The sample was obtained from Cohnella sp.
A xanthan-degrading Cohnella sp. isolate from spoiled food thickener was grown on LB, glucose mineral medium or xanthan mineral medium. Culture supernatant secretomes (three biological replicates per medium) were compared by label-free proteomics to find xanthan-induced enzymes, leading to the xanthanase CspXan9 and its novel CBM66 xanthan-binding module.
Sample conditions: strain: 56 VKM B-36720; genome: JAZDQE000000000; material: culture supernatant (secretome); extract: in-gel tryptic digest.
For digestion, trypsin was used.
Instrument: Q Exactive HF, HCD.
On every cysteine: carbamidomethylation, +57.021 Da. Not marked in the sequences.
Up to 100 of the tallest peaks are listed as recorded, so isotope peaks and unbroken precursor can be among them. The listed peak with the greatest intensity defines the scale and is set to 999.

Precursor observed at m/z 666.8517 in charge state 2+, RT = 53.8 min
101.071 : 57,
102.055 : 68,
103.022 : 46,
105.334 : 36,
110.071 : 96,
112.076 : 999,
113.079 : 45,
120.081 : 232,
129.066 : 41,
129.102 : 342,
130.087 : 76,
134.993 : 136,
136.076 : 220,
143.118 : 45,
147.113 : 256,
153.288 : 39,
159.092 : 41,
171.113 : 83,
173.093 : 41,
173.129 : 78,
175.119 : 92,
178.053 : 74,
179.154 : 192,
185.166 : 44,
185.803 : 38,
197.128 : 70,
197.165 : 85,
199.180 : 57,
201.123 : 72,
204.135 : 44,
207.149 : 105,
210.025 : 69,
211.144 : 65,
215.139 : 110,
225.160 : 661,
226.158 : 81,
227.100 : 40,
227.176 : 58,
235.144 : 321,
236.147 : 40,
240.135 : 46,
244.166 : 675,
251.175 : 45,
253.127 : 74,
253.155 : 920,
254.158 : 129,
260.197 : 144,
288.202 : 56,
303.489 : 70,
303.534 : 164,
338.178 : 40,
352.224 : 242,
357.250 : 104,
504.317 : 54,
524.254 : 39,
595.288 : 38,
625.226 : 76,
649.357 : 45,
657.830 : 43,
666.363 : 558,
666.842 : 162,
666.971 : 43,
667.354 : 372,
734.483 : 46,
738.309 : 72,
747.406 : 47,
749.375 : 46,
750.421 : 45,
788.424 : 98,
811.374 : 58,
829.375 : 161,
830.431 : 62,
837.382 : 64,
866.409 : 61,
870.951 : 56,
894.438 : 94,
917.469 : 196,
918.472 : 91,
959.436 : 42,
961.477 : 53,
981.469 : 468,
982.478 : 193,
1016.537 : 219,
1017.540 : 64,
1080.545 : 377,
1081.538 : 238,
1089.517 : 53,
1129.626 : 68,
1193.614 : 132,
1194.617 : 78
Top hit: (ac)-PLVSM(ox)NEFLPK, probability 0.99
PTMs: acetylation on the N-terminus and oxidation on M5; Chemical formula: C61H97N13O18S; Calculated mass: 1331.6795 Da; Mass error: +7.0 ppm; Intensity explained: 61%; Bonds covered: 9 of 10; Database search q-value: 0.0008; Neutral mass: 1331.689 Da; Residues whose order the peaks leave open: N6-E7
Peak labels: 102.055 = imm. E; 112.076 = a1; 113.079 = a1 M+1; 120.081 = imm. F; 129.102 = y1-18; 130.087 = y1-17; 147.113 = y1; 211.144 = int(LP); 225.160 = a2; 235.144 = b2-18; 236.147 = b2-18 M+1; 244.166 = y2; 253.155 = b2; 254.158 = b2 M+1; 352.224 = b3; 357.250 = y3; 504.317 = y4; 666.842 = prec^2; 747.406 = y6; 811.374 = b7-18; 829.375 = b7; 894.438 = y7; 917.469 = y8-64; 918.472 = y8-64 M+1; 981.469 = y8; 982.478 = y8 M+1; 1016.537 = y9-64; 1017.540 = y9-64 M+1; 1080.545 = y9; 1089.517 = b9; 1129.626 = y10-64; 1193.614 = y10; 1194.617 = y10 M+1